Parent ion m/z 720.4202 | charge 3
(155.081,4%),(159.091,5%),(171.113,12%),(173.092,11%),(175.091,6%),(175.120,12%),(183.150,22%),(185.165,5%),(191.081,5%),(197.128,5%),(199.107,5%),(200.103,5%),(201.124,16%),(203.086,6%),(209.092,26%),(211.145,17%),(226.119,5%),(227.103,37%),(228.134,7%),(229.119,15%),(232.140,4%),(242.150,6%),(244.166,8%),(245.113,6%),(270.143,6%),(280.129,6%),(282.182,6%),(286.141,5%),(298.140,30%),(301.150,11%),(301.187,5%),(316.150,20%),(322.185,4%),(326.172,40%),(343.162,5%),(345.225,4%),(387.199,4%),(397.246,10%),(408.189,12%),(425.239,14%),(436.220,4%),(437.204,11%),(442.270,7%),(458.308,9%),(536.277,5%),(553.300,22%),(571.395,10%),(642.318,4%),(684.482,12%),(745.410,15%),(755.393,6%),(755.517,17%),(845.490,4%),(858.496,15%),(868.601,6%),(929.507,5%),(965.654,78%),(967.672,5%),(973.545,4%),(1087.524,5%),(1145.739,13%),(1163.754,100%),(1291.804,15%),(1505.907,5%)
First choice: (ac)-TTAQPLDVQPTPLALLLLGR
Reliability: confident, 99%
Mods: acetylation on the N-terminus
Calculated monoisotopic mass: 2158.2362 Da
Error: +1.2 ppm
Explained intensity: 73%
Bonds covered: 14 of 19
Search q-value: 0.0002
Protein match: Quinolinate synthase (nadA, A0ABY3Z9G7)
Organism: Streptomyces rimosus
Precursor neutral mass: 2158.239 Da
Order not shown by the fragments: T1-T2, Q4-L6, D7-V8, P10-T11
Identified fragments: 175.120: y(1), 232.140: y(2), 345.225: y(3), 458.308: y(4), 571.395: y(5), 684.482: y(6), 755.517: y(7), 868.601: y(8), 965.654: y(9), 1163.754: y(11), 1291.804: y(12), 1505.907: y(14), 245.113: b(2), 316.150: b(3), 1145.739: y(11)-H2O, 227.103: b(2)-H2O, 298.140: b(3)-H2O, 155.081: internal-TA-H2O, 171.113: internal-LG, 173.092: internal-TA, 183.150: internal-PL-CO, 199.107: internal-PT, 200.103: internal-AQ, 201.124: internal-LD-CO, 211.145: internal-PL, 226.119: internal-QP, 228.134: internal-VQ, 229.119: internal-LD, 282.182: internal-PLA, 301.150: internal-TAQ, 326.172: internal-PLD, 343.162: internal-DVQ, 425.239: internal-PLDV, 553.300: internal-PLDVQ

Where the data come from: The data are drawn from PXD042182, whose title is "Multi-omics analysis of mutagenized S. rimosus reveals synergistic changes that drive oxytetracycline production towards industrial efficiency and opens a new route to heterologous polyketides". Taxon: Streptomyces rimosus subsp. rimosus. The sample: material: cells. The proteins underwent trypsin digestion. The spectra were recorded on Q Exactive HF. Fragment peaks have been charge-reduced to 1+ wherever their charge could be determined.